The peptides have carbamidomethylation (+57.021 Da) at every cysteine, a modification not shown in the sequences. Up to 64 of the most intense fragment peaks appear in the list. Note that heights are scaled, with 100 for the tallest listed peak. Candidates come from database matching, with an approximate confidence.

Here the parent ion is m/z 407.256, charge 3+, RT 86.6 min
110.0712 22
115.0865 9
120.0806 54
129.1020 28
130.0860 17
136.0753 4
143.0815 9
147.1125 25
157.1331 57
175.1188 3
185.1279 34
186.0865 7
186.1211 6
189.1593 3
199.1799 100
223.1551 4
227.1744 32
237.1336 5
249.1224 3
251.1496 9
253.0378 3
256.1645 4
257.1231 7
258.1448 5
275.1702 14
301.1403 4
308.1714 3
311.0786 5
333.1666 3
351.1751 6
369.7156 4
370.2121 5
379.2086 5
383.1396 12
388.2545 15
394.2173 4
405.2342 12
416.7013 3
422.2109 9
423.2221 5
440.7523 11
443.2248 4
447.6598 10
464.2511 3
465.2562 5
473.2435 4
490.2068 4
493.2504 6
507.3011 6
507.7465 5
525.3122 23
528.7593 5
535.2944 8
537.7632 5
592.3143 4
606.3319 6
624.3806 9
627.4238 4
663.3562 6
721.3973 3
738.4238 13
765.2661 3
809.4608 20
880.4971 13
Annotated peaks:
ion	m/z
a2	199.18
LA-CO internal	157.13
LA internal	185.13
b2	227.17
y1-H2O	129.10
y1	147.11
y5	525.31
imm(H)	110.07
y8	809.46
y1-NH3	130.09
y4	388.25
y3	275.17
y7	738.42
y9	880.50
y8 2+	405.23
y9 2+	440.75
AA internal	143.08
y6	624.38
AA-CO internal	115.09
HL internal	251.15
ANVH internal	422.21
AN internal	186.09
AAN internal	257.12
NVH internal	351.18
HLGA internal	379.21
VH internal	237.13
y3-NH3	258.14
y7 2+	369.72
HL-CO internal	223.16
LAA internal	256.16
HLG internal	308.17
y7-NH3	721.40
Proposed sequence: LLLAANVHLGAK [very strong, 99%]
Mods: none | Calculated monoisotopic mass: 1218.7448 Da | Intensity explained: 72% | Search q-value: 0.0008 | Source protein: Small ribosomal subunit protein uS2 (RPS0, A0AAV5QVG1) | Location: 16-27

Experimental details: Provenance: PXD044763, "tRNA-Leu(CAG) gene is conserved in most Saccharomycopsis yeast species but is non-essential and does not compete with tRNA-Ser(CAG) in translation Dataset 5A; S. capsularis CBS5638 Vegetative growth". Organism: Saccharomycopsis capsularis. The sample: strain: CBS5638; material: cells; time: 3 days (vegetative growth); medium: YPD agar. The digest was prepared with trypsin. Fragmentation by HCD; spectra measured on Q Exactive.